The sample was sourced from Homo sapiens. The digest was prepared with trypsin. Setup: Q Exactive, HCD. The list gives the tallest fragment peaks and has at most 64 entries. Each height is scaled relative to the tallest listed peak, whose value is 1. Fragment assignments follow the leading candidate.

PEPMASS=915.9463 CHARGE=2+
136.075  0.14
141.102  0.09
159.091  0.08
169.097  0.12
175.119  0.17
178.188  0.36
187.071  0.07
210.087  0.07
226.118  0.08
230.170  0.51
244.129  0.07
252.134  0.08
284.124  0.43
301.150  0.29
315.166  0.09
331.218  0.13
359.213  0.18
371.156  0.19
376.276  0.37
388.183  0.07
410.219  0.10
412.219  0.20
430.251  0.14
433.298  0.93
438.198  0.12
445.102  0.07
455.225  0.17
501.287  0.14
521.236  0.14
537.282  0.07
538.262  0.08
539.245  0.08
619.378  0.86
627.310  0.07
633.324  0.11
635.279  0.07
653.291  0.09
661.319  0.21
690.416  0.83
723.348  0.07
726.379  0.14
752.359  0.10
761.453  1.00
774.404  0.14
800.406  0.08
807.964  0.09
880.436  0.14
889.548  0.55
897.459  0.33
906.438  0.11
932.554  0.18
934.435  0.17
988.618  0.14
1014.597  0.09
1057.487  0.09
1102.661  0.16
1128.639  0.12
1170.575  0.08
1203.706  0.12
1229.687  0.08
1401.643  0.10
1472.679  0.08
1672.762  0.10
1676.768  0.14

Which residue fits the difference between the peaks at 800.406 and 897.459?
With a residue mass of 97.053, proline (P) matches the gap of 97.053.

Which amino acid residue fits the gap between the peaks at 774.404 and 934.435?
A difference of 160.031 is observed; it matches cysteine (C) with carbamidomethylation, residue mass 160.031.

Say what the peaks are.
{"y1": 175.119, "y7": 800.406, "y8": 897.459, "y9": 1057.487, "y10": 1170.575, "y12": 1401.643, "y13": 1472.679, "b1": 359.213, "b2": 430.251, "b3": 501.287, "b4": 661.319, "b5": 774.404, "b6": 934.435, "y8-NH3": 880.436, "a1": 331.218, "a4": 633.324, "a6": 906.438, "immonium W": 159.091, "tag ion": 230.170}

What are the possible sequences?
{"[TMT6plex]-EAAC[Carbamidomethyl]LC[Carbamidomethyl]PPGWVGER": "confident, 99%"}

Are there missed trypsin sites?
No missed cleavages.

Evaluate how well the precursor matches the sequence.
The expected m/z is 915.9451, making the error +1.4 ppm.

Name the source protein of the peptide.
Neurogenic locus notch homolog protein 3 (NOTCH3, Q9UM47), residues 62 to 75.